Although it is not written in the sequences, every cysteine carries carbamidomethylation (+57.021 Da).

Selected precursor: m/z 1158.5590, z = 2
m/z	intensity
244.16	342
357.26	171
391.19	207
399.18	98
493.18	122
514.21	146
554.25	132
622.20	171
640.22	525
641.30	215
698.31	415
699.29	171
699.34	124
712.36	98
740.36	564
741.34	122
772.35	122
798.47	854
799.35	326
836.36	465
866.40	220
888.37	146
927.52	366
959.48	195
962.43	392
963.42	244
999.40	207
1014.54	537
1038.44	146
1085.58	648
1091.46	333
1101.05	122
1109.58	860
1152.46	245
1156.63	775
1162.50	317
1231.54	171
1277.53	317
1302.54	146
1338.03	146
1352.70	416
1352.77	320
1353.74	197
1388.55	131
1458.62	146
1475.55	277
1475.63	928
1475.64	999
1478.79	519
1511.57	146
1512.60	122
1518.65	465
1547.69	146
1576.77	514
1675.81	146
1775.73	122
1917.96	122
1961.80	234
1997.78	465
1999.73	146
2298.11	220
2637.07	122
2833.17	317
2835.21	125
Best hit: DPSVNQVGS(+79.97)PVAASEPSGSILPK (confidence 99%)
Error: -0.5 ppm; Matched intensity: 40%; Bond coverage: 11 of 22; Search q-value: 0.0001; Order taken from the database: P2-V4, N5-Q6, G8-V11, P16-I20, P22-K23
Peak annotations:
y(2)	244.16
y(3)	357.26
b(4)	399.18
a(7)	712.36
b(7)	740.36
y(8)	798.47
b(9)-H3PO4	866.40
y(9)	927.52
y(19)²⁺	959.48
y(10)	1014.54
y(11)	1085.58
y(22)²⁺	1101.05
prec-H3PO4²⁺	1109.58
y(12)	1156.63
b(12)	1231.54
y(16)-H3PO4	1478.79
b(15)	1518.65
y(16)	1576.77
y(17)	1675.81
y(19)	1917.96

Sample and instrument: Experimental condition: organism: Hordeum vulgare; strain: Golden Promise; material: embryo; extract: phosphopeptide enrichment (HAMMOC, titania). The digest was prepared with trypsin. Spectrometer: TripleTOF 5600.